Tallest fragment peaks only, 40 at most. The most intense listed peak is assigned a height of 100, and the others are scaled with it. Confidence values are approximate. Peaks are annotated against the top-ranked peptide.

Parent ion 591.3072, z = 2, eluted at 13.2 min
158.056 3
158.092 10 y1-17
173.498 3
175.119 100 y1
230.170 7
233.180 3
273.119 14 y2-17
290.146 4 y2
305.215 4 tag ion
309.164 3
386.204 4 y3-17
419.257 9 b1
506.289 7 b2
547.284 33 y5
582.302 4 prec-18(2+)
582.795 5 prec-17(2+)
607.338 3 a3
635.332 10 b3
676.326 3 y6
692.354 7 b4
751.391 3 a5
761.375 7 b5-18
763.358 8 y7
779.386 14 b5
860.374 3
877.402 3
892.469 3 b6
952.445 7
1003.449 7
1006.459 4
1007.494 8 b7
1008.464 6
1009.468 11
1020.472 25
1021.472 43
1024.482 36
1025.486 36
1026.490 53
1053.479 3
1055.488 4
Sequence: (tmtpro)-NSEGSLDR
Confidence in the match: very strong, 99%
Modified residues: a TMTpro tag on the N-terminus; Monoisotopic mass: 1180.6009 Da; Precursor mass error: -0.9 ppm; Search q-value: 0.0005; Protein match: Ubiquitin carboxyl-terminal hydrolase 11 (Usp11, Q5D006); Species: Rattus norvegicus; Neutral mass: 1180.600 Da; Stretches of unproven order: none

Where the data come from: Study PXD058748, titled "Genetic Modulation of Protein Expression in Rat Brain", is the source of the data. This one is from Rattus norvegicus. Sample conditions: material: whole brain. Enzyme: trypsin. Spectra were recorded on Orbitrap Fusion using HCD fragmentation.